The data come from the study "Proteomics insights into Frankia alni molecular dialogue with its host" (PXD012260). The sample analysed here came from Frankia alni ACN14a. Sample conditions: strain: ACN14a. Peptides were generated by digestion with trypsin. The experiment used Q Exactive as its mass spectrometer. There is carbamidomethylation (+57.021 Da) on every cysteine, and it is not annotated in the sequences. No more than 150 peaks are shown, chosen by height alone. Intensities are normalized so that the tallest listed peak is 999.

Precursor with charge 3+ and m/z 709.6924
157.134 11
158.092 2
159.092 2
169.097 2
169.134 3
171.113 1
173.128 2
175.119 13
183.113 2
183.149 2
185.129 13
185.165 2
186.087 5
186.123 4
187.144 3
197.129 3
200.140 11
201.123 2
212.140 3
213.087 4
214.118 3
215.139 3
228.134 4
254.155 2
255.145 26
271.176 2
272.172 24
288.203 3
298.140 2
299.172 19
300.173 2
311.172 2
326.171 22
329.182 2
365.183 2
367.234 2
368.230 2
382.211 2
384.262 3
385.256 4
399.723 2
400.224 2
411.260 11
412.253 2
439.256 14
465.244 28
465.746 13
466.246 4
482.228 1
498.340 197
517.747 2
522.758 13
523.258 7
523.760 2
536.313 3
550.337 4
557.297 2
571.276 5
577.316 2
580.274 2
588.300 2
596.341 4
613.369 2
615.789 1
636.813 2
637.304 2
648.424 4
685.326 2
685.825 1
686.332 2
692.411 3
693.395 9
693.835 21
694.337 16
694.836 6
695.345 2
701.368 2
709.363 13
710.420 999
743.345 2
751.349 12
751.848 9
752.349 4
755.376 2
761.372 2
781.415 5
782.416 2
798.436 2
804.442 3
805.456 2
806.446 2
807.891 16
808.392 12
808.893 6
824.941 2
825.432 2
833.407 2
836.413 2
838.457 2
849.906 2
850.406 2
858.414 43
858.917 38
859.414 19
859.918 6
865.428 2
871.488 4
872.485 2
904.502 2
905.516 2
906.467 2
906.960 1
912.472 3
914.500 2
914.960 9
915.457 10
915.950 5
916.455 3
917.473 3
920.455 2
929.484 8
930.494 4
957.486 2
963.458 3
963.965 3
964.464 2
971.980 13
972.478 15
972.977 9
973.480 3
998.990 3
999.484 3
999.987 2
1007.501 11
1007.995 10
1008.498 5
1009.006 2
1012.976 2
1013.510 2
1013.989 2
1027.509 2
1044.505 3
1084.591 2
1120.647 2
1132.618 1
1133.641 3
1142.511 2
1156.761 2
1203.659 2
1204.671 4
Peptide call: IANITLDNIDDMPLPCRR
Conf.: 0.99
Mods: only the fixed ones | Bonds covered: 14 of 17 | Taxon: Frankia alni | Measured neutral mass: 2126.055 Da | Order not fixed by the main ion series: P13-L14, P15-R17
Identified fragments: 858.414: y14++, 858.917: y14++ isotope, 465.244: y7++, 693.835: y11++, 859.414: y14++ 2nd isotope, 299.172: b3, 694.337: y11++ isotope, 807.891: y13++, 972.478: y16++ isotope, 971.980: y16++, 175.119: y1, 185.129: b2, 522.758: y8++, 465.746: y7++ isotope, 751.349: y12++, 808.392: y13++ isotope, 1007.501: y17++, 157.134: a2, 915.457: y15++ isotope, 1007.995: y17++ isotope, 914.960: y15++, 751.848: y12++ isotope, 972.977: y16++ 2nd isotope, 929.484: y7, 523.258: y8++ isotope, 859.918: y14++ 3rd isotope, 694.836: y11++ 2nd isotope, 808.893: y13++ 2nd isotope, 571.276: y4-NH3, 781.415: y6-NH3, 1008.498: y17++ 2nd isotope, 752.349: y12++ 2nd isotope, 466.246: y7++ 2nd isotope, 930.494: y7 isotope, 963.965: y16-NH3++ isotope, 973.480: y16++ 3rd isotope, 384.262: a4, 963.458: y16-NH3++, 998.990: y17-NH3++, 1044.505: y8, 999.484: y17-NH3++ isotope, 523.760: y8++ 2nd isotope, 1009.006: y17++ 3rd isotope, 849.906: y14-NH3++, 300.173: b3 isotope, 399.723: y6++, 964.464: y16-NH3++ 2nd isotope, 1142.511: y9-NH3, 782.416: y6-NH3 isotope, 685.326: y11-NH3++, 588.300: y4, 636.813: y10++, 686.332: y11-NH3++ 2nd isotope, 400.224: y6++ isotope, 158.092: y1-NH3, 999.987: y17-NH3++ 2nd isotope, 329.182: internal-NIT, 850.406: y14-NH3++ isotope, 580.274: y9++, 798.436: y6, 311.172: internal-NIT-H2O, 271.176: a3, 412.253: b4, 685.825: y11-NH3++ isotope